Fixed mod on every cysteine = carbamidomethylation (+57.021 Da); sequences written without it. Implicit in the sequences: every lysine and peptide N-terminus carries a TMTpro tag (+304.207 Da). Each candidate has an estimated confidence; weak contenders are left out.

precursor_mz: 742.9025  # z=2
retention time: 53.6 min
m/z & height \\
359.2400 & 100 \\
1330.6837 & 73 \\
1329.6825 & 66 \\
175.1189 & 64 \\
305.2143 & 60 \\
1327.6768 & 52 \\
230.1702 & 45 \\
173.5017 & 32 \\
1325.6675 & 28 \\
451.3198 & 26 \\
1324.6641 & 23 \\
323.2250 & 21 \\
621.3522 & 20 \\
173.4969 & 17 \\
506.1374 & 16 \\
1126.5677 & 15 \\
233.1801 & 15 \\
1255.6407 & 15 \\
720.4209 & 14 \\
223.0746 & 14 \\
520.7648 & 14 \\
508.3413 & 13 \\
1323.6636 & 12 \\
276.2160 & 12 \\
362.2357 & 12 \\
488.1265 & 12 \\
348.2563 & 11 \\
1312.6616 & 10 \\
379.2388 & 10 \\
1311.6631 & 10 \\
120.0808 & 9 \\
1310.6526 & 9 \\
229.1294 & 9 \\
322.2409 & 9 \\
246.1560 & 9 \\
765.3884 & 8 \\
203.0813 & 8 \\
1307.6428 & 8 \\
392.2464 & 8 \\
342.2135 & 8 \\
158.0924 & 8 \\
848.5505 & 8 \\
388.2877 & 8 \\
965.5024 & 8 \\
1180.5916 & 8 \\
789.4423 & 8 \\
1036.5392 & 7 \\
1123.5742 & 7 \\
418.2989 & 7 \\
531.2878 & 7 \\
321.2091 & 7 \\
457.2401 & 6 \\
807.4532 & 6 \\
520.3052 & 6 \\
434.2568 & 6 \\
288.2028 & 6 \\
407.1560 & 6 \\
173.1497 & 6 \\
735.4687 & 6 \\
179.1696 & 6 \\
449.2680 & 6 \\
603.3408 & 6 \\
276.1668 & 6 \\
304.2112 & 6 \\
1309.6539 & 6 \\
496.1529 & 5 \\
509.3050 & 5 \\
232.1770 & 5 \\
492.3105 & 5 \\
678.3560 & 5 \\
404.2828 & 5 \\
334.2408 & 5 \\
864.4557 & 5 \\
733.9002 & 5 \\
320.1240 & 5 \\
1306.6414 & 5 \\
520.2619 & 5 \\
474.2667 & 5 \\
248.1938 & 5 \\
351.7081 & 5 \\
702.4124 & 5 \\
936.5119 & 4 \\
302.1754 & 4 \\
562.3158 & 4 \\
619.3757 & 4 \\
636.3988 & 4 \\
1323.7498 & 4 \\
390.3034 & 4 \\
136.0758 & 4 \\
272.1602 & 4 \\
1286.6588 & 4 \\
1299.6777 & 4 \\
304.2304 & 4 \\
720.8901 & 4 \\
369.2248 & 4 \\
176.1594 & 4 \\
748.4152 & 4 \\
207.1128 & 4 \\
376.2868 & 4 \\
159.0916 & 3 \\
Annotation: y1+ 175.1189; y2+ 246.1560; y3+ 359.2400; y4+ 474.2667; y5+ 531.2878; y6+ 678.3560; y7+ 765.3884; y8+ 864.4557; y9+ 965.5024; y10+ 1036.5392; y11+ 1123.5742; b1+ 362.2357; b2+ 449.2680; b3+ 520.3052; b4+ 621.3522; b5+ 720.4209; b6+ 807.4532; b9+ 1126.5677; y1-NH3+ 158.0924; y2-NH3+ 229.1294; y3-NH3+ 342.2135; y4-NH3+ 457.2401; b4-H2O+ 603.3408; b5-H2O+ 702.4124; b6-H2O+ 789.4423; b7-H2O+ 936.5119; a1+ 334.2408; a3+ 492.3105; parent-H2O++ 733.9002; internal ATV 272.1602; internal FGD 320.1240; internal SFGD 407.1560; immonium F 120.0808; whole tag 305.2143
Best candidate: GSATVSFGDLAR
Estimated confidence: 0.99
Mods: only the fixed ones
Elemental formula: C58[13C]7H106N16[15N]2O21
Precursor mass error: -3.4 ppm
Bonds covered: 11 of 11
Neutral mass: 1483.790 Da

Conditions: Species: Rattus norvegicus. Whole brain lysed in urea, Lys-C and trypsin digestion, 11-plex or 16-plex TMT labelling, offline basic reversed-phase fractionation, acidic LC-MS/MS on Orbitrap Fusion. Recorded for this sample: material: whole brain. The proteins had been digested by trypsin. The spectra come from Orbitrap Fusion, and fragmentation was by HCD.